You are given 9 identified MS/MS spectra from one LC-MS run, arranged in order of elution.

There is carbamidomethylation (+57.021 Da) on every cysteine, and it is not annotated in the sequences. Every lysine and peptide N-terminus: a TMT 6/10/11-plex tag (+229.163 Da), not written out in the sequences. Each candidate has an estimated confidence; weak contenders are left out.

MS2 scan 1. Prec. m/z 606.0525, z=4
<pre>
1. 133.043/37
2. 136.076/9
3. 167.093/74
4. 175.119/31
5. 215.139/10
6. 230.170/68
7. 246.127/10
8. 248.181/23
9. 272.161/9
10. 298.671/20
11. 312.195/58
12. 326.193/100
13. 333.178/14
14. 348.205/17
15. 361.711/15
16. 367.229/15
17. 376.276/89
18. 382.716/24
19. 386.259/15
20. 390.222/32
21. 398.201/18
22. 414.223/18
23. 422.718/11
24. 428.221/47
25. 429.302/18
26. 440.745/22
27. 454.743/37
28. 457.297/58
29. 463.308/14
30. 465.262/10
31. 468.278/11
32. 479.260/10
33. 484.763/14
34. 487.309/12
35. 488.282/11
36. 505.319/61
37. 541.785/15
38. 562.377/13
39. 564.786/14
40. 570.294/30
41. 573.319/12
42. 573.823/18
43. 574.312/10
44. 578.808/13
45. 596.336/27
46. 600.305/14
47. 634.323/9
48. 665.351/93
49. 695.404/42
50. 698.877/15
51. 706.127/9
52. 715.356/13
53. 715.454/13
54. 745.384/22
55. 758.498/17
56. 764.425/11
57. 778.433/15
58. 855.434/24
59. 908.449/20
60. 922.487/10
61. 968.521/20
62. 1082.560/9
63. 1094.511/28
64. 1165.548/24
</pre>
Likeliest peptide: HTQVCINGQCAGSICEK selected as M+1
Probability: 0.99
Formula: C93[13C]8H168N28[15N]2O32S3
Calculated mass: 2419.1812 Da
Identified fragments: 376.276 y1, 505.319 y2, 665.351 y3, 333.178 y3²⁺, 778.433 y4, 922.487 y6, 367.229 b1, 468.278 b2, 596.336 b3, 298.671 b3²⁺, 695.404 b4, 348.205 b4²⁺, 855.434 b5, 428.221 b5²⁺, 968.521 b6, 484.763 b6²⁺, 1082.560 b7, 541.785 b7²⁺, 570.294 b8²⁺, 634.323 b9²⁺, 487.309 y2-H2O, 133.043 immonium C(cam), 230.170 whole tag

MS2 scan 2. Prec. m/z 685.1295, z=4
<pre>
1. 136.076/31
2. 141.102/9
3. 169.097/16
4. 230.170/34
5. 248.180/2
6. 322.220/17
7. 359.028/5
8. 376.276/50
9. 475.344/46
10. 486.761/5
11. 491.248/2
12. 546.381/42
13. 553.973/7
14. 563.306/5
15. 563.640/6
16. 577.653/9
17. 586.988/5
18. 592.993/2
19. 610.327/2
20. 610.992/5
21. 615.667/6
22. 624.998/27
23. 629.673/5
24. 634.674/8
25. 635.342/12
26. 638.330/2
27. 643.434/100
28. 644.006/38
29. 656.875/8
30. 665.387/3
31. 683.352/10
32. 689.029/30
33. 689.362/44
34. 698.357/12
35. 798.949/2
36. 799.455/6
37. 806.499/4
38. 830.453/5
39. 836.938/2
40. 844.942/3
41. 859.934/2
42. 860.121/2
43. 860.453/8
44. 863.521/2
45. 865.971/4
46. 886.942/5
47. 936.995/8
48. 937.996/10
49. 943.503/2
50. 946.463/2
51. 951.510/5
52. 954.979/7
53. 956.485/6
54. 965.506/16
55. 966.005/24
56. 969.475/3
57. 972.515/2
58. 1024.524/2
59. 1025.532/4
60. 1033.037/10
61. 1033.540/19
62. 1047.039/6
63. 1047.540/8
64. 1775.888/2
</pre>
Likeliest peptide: TCPRVEKPTCANGYPAVK selected as M+2
Probability: 0.99
Formula: C111[13C]12H202N29[15N]3O33S2
Calculated mass: 2734.4867 Da
Identified fragments: 376.276 y1, 475.344 y2, 546.381 y3, 643.434 y4, 322.220 y4²⁺, 806.499 y5, 863.521 y6, 491.248 b2, 972.515 b6, 486.761 b6²⁺, 665.387 b7²⁺, 563.306 b10³⁺, 586.988 b11³⁺, 936.995 b12²⁺, 624.998 b12³⁺, 965.506 b13²⁺, 644.006 b13³⁺, 1047.039 b14²⁺, 698.357 b14³⁺, 656.875 b7-NH3²⁺, 141.102 internal-PA-CO, 169.097 internal-PA, 136.076 immonium Y, 230.170 whole tag, 563.640 b10³⁺ M+1, 966.005 b13²⁺ M+1, 1047.540 b14²⁺ M+1

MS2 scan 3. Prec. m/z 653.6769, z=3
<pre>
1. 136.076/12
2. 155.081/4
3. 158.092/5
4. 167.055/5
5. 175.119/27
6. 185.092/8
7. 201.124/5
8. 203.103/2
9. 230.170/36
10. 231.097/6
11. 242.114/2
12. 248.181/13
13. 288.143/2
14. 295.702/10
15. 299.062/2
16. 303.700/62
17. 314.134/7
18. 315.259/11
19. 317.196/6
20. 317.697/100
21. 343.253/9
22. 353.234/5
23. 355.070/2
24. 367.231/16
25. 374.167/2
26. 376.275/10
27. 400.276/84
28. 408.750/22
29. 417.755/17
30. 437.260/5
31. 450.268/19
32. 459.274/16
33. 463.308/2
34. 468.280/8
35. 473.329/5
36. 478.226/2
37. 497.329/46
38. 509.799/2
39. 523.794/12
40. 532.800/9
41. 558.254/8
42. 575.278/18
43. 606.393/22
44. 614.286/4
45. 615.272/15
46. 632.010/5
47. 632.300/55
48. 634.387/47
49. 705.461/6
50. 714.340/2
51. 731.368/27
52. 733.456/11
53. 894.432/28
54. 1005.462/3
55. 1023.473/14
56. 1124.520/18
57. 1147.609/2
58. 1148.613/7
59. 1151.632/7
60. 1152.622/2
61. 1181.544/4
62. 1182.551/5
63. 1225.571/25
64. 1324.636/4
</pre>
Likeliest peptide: LGPHVTTEYVGPSSER selected as M+1
Probability: 0.99
Formula: C83[13C]4H137N22[15N]O28
Calculated mass: 1957.0108 Da
Identified fragments: 175.119 y1, 478.226 y4, 575.278 y5, 288.143 y5²⁺, 632.300 y6, 731.368 y7, 894.432 y8, 1023.473 y9, 1124.520 y10, 1225.571 y11, 1324.636 y12, 343.253 b1, 400.276 b2, 497.329 b3, 634.387 b4, 317.697 b4²⁺, 733.456 b5, 367.231 b5²⁺, 417.755 b6²⁺, 468.280 b7²⁺, 532.800 b8²⁺, 158.092 y1-NH3, 374.167 y3-NH3, 558.254 y5-NH3, 614.286 y6-H2O, 615.272 y6-NH3, 714.340 y7-NH3, 1005.462 y9-H2O, 408.750 b6-H2O²⁺, 459.274 b7-H2O²⁺, 523.794 b8-H2O²⁺, 315.259 a1, 606.393 a4, 705.461 a5, 155.081 internal-GP, 185.092 internal-PS, 201.124 internal-VT, 203.103 internal-TT, 231.097 internal-TE, 242.114 internal-GPS, 136.076 immonium Y, 230.170 whole tag

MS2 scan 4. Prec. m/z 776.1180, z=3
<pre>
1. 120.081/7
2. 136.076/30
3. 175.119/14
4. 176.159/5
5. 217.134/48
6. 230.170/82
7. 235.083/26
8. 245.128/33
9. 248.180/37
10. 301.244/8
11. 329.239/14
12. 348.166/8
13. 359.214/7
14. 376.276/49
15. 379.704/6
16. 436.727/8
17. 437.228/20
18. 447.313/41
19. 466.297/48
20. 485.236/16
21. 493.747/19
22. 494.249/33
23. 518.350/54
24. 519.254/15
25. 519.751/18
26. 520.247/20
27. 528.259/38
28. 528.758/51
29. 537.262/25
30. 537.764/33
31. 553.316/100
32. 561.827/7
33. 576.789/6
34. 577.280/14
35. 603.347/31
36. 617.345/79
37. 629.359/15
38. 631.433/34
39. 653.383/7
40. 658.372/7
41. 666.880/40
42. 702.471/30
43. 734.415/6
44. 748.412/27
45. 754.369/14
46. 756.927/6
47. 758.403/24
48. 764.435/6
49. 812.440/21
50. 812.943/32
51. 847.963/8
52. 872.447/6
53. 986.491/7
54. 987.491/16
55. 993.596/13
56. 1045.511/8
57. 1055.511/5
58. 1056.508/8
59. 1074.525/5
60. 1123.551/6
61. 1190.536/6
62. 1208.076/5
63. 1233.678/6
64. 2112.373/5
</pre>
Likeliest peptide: KNSTTDQVYQAIAAK selected as M+1
Probability: 0.99
Formula: C94[13C]12H176N23[15N]3O31
Calculated mass: 2324.3308 Da
Identified fragments: 376.276 y1, 447.313 y2, 518.350 y3, 631.433 y4, 702.471 y5, 993.596 y7, 812.943 y13²⁺, 553.316 b6²⁺, 1233.678 b7, 617.345 b7²⁺, 666.880 b8²⁺, 748.412 b9²⁺, 812.440 b10²⁺, 847.963 b11²⁺, 658.372 b8-NH3²⁺, 519.254 internal-QVYQ, 136.076 immonium Y, 230.170 whole tag

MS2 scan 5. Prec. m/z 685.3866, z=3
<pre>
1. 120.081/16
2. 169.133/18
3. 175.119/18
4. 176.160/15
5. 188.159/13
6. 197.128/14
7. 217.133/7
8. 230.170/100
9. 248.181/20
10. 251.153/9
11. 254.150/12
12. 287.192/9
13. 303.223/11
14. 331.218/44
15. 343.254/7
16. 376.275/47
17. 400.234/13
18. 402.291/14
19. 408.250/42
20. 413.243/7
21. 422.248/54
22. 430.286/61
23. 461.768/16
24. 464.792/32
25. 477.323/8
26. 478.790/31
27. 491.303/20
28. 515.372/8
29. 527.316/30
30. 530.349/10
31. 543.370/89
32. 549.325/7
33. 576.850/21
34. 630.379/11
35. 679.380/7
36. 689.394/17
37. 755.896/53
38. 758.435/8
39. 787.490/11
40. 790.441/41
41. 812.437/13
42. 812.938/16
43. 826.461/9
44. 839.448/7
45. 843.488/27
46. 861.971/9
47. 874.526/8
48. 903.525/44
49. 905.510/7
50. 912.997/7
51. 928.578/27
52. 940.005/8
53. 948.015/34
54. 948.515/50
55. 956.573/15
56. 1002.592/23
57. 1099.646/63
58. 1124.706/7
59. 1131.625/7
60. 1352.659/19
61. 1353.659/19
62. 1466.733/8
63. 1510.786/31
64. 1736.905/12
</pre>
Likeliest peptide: TVLPFSQEFQRDK selected as M+1
Probability: 0.99
Formula: C88[13C]8H151N21[15N]2O26
Calculated mass: 2052.1410 Da
Identified fragments: 376.275 y1, 491.303 y2, 461.768 y5²⁺, 1510.786 y10, 755.896 y10²⁺, 812.437 y11²⁺, 861.971 y12²⁺, 331.218 b1, 430.286 b2, 543.370 b3, 787.490 b5, 874.526 b6, 1131.625 b8, 839.448 b12²⁺, 630.379 y3-NH3, 758.435 y4-NH3, 905.510 y5-NH3, 303.223 a1, 402.291 a2, 515.372 a3, 679.380 prec-NH3³⁺, 120.081 immonium F, 230.170 whole tag, 812.938 y11²⁺ M+1

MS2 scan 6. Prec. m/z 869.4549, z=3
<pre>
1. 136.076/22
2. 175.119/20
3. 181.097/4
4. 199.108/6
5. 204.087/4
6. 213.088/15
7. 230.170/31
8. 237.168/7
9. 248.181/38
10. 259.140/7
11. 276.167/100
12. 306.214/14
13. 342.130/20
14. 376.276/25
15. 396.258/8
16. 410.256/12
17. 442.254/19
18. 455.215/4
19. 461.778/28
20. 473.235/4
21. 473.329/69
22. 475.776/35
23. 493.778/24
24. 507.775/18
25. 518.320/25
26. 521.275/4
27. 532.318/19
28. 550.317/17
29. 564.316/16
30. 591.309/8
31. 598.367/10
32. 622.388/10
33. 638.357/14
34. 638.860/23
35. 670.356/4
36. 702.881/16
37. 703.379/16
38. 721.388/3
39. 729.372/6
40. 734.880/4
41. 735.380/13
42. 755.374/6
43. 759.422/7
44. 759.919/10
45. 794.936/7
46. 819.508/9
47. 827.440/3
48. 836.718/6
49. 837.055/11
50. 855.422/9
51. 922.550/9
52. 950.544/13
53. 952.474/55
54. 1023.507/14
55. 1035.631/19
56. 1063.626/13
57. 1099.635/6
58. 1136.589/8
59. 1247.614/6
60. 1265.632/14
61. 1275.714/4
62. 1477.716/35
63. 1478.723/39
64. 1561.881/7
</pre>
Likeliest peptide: GRPVPM[Oxidation]MIPDELAPTYSLDTR selected as M+2
Probability: 0.85
Competing matches: GRPVP[Oxidation]MMIPDELAPTYSLDTR selected as M+2 (prob. 0.05); GRPVPMM[Oxidation]IPDELAPTYSLDTR selected as M+2 (prob. 0.05)
Formula: C111[13C]4H187N28[15N]O35S2
Calculated mass: 2603.3290 Da
Identified fragments for the leading candidate: 175.119 y1, 276.167 y2, 591.309 y5, 855.422 y7, 952.474 y8, 1023.507 y9, 1136.589 y10, 1265.632 y11, 1477.716 y13, 442.254 b6²⁺, 507.775 b7²⁺, 564.316 b8²⁺, 670.356 b10²⁺, 734.880 b11²⁺, 259.140 y2-NH3, 622.388 b4-NH3, 819.508 b6-CH4SO, 950.544 b7-CH4SO, 1063.626 b8-CH4SO, 1275.714 b10-CH4SO, 342.130 internal-PDE, 455.215 internal-IPDE, 136.076 immonium Y, 230.170 whole tag, 735.380 b11²⁺ M+1, 1478.723 y13 M+1

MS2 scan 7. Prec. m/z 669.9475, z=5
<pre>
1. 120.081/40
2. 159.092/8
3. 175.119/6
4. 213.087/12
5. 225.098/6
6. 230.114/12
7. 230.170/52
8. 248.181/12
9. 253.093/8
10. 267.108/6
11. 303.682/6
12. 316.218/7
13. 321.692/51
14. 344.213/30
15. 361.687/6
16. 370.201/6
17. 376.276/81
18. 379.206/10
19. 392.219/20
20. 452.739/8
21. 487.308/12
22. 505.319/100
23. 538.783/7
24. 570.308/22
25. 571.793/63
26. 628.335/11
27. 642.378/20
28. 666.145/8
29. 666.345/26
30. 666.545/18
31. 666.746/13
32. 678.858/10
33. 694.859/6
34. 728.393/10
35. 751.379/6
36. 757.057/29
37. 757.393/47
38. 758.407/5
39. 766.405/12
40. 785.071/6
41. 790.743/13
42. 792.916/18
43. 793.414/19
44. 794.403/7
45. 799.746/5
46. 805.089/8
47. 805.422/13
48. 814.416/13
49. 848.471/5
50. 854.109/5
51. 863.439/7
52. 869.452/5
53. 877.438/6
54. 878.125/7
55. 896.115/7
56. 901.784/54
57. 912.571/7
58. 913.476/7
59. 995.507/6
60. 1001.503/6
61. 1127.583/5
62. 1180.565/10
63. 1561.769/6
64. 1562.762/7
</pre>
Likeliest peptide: NPEGRFPDLTVELNRWDTAFDHEK selected as M+1
Probability: 0.95
Formula: C144[13C]8H228N38[15N]2O45
Calculated mass: 3343.6991 Da
Identified fragments: 376.276 y1, 505.319 y2, 642.378 y3, 321.692 y3²⁺, 379.206 y4²⁺, 452.739 y5²⁺, 538.783 y7²⁺, 344.213 b1, 570.308 b3, 392.219 b5²⁺, 571.793 b8²⁺, 628.335 b9²⁺, 678.858 b10²⁺, 728.393 b11²⁺, 792.916 b12²⁺, 757.057 b17³⁺, 790.743 b18³⁺, 814.416 b19³⁺, 863.439 b20³⁺, 901.784 b21³⁺, 487.308 y2-H2O, 370.201 y4-H2O²⁺, 766.405 b5-NH3, 913.476 b6-NH3, 316.218 a1, 666.145 prec-H2O⁵⁺, 666.345 prec-NH3⁵⁺, 213.087 internal-PD, 225.098 internal-DH-CO, 253.093 internal-DH, 267.108 internal-HE, 120.081 immonium F, 159.092 immonium W, 230.170 whole tag, 666.545 prec-NH3⁵⁺ M+1, 666.746 prec-NH3⁵⁺ M+2, 757.393 b17³⁺ M+1, 793.414 b12²⁺ M+1

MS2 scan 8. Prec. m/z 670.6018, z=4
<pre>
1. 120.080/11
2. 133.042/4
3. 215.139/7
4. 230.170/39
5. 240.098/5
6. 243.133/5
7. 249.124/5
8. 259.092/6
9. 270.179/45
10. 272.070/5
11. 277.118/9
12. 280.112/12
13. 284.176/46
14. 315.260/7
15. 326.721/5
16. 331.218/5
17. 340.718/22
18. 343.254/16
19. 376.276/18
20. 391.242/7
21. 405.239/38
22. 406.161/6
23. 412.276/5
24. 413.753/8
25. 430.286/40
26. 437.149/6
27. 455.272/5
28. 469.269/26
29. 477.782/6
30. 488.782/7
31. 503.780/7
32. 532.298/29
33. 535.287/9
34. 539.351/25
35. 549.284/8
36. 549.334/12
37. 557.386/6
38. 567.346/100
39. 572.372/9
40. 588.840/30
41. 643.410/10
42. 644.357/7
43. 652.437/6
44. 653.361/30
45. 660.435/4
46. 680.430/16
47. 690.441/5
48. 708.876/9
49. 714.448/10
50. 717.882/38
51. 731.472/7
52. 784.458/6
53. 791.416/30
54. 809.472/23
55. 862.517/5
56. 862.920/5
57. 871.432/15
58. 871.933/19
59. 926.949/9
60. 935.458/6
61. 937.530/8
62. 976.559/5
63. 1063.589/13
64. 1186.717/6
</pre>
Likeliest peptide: ISHLEQCFEELSNMAAGRK selected as M+1
Probability: 0.99
Formula: C109[13C]8H190N30[15N]2O35S2
Calculated mass: 2677.3722 Da
Identified fragments: 376.276 y1, 660.435 y4, 731.472 y5, 862.517 y6, 976.559 y7, 488.782 y7²⁺, 1063.589 y8, 532.298 y8²⁺, 588.840 y9²⁺, 653.361 y10²⁺, 717.882 y11²⁺, 791.416 y12²⁺, 871.432 y13²⁺, 935.458 y14²⁺, 343.254 b1, 430.286 b2, 567.346 b3, 284.176 b3²⁺, 680.430 b4, 340.718 b4²⁺, 809.472 b5, 405.239 b5²⁺, 937.530 b6, 469.269 b6²⁺, 549.284 b7²⁺, 572.372 y3-NH3, 643.410 y4-NH3, 714.448 y5-NH3, 644.357 y10-H2O²⁺, 708.876 y11-H2O²⁺, 862.920 y13-NH3²⁺, 926.949 y14-NH3²⁺, 412.276 b2-H2O, 549.334 b3-H2O, 315.260 a1, 539.351 a3, 652.437 a4, 215.139 internal-LE-CO, 243.133 internal-LE, 249.124 internal-FE-CO, 259.092 internal-EE, 277.118 internal-FE, 406.161 internal-FEE, 437.149 internal-CFE, 120.080 immonium F, 133.042 immonium C(cam), 230.170 whole tag, 871.933 y13²⁺ M+1

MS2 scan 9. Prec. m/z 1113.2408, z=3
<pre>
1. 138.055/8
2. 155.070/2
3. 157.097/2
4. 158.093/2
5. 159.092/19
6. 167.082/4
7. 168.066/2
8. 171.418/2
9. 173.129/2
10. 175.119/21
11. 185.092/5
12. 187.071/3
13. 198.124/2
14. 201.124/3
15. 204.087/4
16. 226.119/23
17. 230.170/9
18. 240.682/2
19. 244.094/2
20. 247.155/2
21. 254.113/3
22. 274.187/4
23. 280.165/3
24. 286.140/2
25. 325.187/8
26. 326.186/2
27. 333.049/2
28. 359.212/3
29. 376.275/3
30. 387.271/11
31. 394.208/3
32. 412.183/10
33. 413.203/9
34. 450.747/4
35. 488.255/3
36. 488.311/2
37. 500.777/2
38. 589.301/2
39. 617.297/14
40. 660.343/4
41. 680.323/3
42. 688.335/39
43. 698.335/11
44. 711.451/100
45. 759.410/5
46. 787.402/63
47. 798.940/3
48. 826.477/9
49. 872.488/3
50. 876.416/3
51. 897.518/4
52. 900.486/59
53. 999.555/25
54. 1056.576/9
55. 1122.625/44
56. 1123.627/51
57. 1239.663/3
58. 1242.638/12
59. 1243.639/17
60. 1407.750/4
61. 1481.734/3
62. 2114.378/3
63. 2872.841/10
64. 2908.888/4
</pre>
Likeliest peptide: EEEAVLVGGEWSPSLDGLDPQADPQVLVR selected as M+3
Probability: 0.99
Formula: C144[13C]4H233N36[15N]O50
Calculated mass: 3333.6932 Da
Identified fragments: 175.119 y1, 274.187 y2, 387.271 y3, 711.451 y6, 826.477 y7, 897.518 y8, 1122.625 y10, 1407.750 y13, 359.212 b1, 488.255 b2, 617.297 b3, 688.335 b4, 787.402 b5, 900.486 b6, 999.555 b7, 1056.576 b8, 1242.638 b10, 158.093 y1-NH3, 589.301 a3, 660.343 a4, 759.410 a5, 872.488 a6, 157.097 internal-VG, 167.082 internal-SP-H2O, 173.129 internal-SL-CO, 185.092 internal-SP, 187.071 internal-GE, 198.124 internal-PQ-CO, 201.124 internal-SL, 226.119 internal-PQ, 244.094 internal-GGE, 286.140 internal-LDG, 325.187 internal-PQV, 412.183 internal-DPQA, 413.203 internal-PSLD, 159.092 immonium W, 230.170 whole tag, 1123.627 y10 M+1, 1243.639 b10 M+1

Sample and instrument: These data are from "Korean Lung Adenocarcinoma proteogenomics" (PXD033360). The sample under study is from Homo sapiens. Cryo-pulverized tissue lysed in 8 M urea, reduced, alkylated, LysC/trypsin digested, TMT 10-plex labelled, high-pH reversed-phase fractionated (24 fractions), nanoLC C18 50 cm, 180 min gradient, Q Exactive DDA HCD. Sample conditions: material: lung tissue; clinical group: never-smoker lung adenocarcinoma without EGFR or ALK alteration; extract: tryptic peptides, high-pH reversed-phase fraction, global proteome; fraction: 10. Proteins were subjected to digestion with trypsin. MS/MS on Q Exactive, fragmentation by HCD.